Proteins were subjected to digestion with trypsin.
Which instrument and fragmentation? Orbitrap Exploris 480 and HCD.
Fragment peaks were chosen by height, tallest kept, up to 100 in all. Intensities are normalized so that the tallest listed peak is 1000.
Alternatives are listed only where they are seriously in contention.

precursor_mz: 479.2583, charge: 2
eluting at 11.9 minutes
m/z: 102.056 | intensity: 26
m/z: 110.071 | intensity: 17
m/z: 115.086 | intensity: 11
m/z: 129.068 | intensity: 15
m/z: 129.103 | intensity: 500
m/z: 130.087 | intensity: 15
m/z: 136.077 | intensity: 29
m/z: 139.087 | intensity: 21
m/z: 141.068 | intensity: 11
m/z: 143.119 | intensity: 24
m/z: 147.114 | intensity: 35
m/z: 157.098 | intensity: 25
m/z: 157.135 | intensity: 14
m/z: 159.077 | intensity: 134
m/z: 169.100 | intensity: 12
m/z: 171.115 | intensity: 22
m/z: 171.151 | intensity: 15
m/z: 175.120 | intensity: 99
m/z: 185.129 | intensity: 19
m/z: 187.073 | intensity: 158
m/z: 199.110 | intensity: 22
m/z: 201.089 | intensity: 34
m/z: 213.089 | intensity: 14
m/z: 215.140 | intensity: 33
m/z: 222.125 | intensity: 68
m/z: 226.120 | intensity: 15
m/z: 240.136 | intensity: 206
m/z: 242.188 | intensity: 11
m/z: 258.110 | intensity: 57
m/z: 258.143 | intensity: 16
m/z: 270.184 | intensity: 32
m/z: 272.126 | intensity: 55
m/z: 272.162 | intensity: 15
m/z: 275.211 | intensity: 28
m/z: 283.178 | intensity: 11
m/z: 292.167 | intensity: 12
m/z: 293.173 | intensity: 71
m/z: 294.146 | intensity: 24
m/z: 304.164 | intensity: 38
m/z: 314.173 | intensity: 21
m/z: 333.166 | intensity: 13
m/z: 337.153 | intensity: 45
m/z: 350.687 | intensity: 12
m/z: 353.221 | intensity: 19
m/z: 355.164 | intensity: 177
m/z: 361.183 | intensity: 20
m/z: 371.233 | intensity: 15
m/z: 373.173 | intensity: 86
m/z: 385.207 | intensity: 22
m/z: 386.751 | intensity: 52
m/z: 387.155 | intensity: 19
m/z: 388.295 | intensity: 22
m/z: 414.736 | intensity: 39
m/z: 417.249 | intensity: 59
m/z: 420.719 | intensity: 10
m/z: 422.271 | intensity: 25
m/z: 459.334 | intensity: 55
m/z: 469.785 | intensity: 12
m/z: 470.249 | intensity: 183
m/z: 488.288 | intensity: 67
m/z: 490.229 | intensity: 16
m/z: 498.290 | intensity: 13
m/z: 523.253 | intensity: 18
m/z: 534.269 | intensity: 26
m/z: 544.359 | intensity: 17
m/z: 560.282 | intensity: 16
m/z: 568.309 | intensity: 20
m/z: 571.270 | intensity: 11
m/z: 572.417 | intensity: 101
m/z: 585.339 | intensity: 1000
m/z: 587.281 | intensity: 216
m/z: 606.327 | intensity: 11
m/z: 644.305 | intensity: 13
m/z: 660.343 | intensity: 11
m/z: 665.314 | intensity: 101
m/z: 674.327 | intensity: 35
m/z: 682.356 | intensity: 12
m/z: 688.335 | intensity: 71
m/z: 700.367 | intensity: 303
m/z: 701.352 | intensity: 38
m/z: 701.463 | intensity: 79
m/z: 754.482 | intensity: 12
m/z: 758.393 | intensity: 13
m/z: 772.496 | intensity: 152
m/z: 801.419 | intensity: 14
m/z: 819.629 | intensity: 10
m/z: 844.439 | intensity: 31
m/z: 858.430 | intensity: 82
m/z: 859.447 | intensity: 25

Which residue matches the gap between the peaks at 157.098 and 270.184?
The distance between the peaks is 113.086, which fits the residue mass of leucine or isoleucine (L/I), 113.084.

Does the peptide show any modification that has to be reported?
None to report.

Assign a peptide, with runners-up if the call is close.
VGLTPEGER - very high

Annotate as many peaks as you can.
{"Imm-E": 102.056, "a(2)": 129.103, "b(2)-H2O": 139.087, "b(2)": 157.098, "y(1)": 175.120, "a(3)": 242.188, "b(3)": 270.184, "GLT internal": 272.162, "y(5)(2+)": 294.146, "y(2)": 304.164, "b(4)-H2O": 353.221, "y(3)": 361.183, "b(4)": 371.233, "y(8)-H2O(2+)": 420.719, "parent-H2O(2+)": 470.249, "y(4)": 490.229, "y(5)": 587.281, "y(6)": 688.335, "y(7)": 801.419, "y(8)": 858.430}